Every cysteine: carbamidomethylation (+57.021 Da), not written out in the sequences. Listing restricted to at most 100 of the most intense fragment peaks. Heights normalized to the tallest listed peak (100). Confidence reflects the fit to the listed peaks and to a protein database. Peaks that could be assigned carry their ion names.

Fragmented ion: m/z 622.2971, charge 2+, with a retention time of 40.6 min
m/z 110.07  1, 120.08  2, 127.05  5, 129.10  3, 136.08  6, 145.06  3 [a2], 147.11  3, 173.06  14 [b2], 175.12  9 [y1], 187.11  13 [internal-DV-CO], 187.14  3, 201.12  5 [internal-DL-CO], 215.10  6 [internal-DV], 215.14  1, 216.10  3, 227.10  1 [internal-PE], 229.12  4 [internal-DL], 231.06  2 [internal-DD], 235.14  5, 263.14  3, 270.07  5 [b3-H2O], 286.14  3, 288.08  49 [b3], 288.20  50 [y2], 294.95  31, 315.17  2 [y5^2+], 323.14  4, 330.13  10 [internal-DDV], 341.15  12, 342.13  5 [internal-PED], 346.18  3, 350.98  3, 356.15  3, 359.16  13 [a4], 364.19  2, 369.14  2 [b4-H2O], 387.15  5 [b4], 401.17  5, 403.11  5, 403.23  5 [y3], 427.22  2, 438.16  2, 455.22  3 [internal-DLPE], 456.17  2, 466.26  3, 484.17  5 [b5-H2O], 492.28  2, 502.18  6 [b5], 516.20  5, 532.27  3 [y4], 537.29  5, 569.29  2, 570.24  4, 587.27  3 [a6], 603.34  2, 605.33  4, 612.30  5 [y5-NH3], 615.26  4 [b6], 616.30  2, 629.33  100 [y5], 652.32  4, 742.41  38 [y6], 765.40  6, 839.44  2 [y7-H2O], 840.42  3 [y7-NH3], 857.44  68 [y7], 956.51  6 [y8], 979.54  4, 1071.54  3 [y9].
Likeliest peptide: GDDVDLPEDLR, probability 99%
Modifications: none | Elemental formula: C51H82N14O22 | Error: +5.5 ppm | Matched intensity: 74% | Backbone bonds with an ion: 9 of 10 | Protein: Complexin-4 (CPLX4, Q7Z7G2) | Position in protein: 97-107
Likely interfering peptide: YVTIIDAPGHR/2 at m/z 621.34, with b2 263.14, b3 364.19, y4 466.26, y5 537.29, y6 652.32, y7 765.40, y9 979.54

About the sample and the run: Organism: Homo sapiens. Fragmented by HCD.